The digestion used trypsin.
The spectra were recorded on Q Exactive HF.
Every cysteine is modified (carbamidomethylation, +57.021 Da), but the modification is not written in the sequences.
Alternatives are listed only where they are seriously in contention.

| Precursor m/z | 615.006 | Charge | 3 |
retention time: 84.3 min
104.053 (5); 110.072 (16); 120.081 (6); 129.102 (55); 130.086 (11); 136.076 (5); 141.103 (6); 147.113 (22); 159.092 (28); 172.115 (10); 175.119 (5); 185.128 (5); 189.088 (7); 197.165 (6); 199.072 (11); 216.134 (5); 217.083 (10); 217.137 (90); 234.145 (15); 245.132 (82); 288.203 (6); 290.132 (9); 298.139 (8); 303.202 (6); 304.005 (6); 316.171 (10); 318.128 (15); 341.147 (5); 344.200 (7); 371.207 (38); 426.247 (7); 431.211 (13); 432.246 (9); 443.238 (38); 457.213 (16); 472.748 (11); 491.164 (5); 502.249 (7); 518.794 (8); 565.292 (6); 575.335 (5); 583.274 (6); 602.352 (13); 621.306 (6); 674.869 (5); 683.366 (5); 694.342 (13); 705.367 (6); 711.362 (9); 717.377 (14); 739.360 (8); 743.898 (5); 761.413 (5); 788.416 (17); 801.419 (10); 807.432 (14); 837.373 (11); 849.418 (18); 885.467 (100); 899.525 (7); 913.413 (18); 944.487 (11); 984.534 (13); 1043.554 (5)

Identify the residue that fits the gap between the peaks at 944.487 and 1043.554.
The spacing of 99.067 matches valine (V), whose residue mass is 99.068.

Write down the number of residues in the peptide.
A total of 16 residues.

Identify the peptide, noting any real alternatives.
KIDKDSIVHIESMLSK - 99%

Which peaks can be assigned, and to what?
| m/z | ion |
|---|---|
| 129.102 | y1-H2O |
| 147.113 | y1 |
| 110.072 | Imm-H |
| 234.145 | y2 |
| 807.432 | y7 |
| 694.342 | y6 |
| 944.487 | y8 |
| 472.748 | y8 2+ |
| 130.086 | y1-NH3 |
| 801.419 | y14 2+ |
| 518.794 | b9 2+ |
| 899.525 | b8 |
| 565.292 | y5 |
| 743.898 | y13 2+ |
| 216.134 | y2-H2O |
| 575.335 | b10 2+ |
| 683.366 | b12 2+ |
| 104.053 | Imm-M |
| 1043.554 | y9 |
| 674.869 | b12-NH3 2+ |
Probable co-eluting peptide: MLVPADGIEGVK, charge 2, m/z 614.83; its peaks: b2 245.132, y3 303.202, b3 344.200, y4 432.246, y6 602.352, y7 717.377, y8 788.416, y9 885.467, y10 984.534